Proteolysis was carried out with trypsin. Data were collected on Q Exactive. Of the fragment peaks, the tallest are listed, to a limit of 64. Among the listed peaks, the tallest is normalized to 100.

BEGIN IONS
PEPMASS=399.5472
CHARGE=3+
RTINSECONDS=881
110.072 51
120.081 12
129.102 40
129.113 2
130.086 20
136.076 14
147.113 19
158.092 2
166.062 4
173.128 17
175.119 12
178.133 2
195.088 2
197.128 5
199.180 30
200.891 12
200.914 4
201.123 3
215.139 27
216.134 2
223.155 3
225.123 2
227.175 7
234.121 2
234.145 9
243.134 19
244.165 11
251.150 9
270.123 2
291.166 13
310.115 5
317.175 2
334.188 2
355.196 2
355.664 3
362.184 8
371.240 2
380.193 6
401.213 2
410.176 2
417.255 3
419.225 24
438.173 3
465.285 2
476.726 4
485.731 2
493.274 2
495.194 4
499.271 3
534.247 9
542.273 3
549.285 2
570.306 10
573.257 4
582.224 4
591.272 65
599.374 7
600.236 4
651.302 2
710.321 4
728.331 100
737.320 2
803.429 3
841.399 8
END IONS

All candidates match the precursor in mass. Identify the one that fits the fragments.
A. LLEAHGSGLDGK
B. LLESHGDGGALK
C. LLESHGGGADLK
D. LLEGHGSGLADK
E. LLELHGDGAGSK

The answer is E. Ion types: b and y; matched: 5 for A, 5 for B, 5 for C, 5 for D and 10 for E.

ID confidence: 99%
Peak annotations: [(110.072, "immonium H"), (129.102, "y1-H2O+"), (130.086, "y1-NH3+"), (147.113, "y1+"), (195.088, "int HG"), (199.180, "a2+"), (215.139, "int LE-CO"), (216.134, "y2-H2O+"), (223.155, "int LH-CO"), (225.123, "int LE-H2O"), (227.175, "b2+"), (234.145, "y2+"), (243.134, "int LE"), (251.150, "int LH"), (291.166, "y3+"), (310.115, "int HGD"), (355.664, "y8-H2O++"), (362.184, "int ELH-H2O"), (380.193, "int ELH"), (401.213, "y5-H2O+"), (419.225, "y5+"), (476.726, "y10-H2O++"), (485.731, "y10++"), (493.274, "int LELH"), (534.247, "y6+"), (542.273, "y11++"), (573.257, "y7-H2O+"), (591.272, "y7+"), (710.321, "y8-H2O+"), (728.331, "y8+")]